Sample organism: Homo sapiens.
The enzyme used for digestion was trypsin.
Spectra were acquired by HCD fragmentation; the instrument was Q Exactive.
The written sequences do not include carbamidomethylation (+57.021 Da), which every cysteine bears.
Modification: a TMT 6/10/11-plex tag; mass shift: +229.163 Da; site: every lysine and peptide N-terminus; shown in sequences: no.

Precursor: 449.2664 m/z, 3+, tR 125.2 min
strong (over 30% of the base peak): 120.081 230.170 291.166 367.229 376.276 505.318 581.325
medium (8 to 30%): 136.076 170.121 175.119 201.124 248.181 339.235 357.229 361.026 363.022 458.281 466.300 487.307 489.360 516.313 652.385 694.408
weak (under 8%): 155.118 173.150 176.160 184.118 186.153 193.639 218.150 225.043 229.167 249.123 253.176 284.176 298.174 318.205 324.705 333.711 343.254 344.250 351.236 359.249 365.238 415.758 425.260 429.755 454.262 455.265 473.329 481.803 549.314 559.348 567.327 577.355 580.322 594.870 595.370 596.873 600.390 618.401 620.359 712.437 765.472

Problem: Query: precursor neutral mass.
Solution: The value is 1344.777 Da, the product of (m/z − 1.00728) and 3.

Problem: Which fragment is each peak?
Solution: {"376.276": "y1 +K", "505.318": "y2 +E", "652.385": "y3 +F", "765.472": "y4 +I", "367.229": "b1 +H", "184.118": "b1++", "466.300": "b2 +V", "581.325": "b3 +D", "291.166": "b3++", "694.408": "b4 +I", "359.249": "y1-NH3", "487.307": "y2-H2O", "339.235": "a1", "120.081": "F immonium", "230.170": "intact tag"}

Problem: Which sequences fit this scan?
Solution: {"HVDIFEK": "99%"}

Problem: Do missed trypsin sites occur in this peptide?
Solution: None.

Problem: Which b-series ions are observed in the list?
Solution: b1, b2, b3 and b4.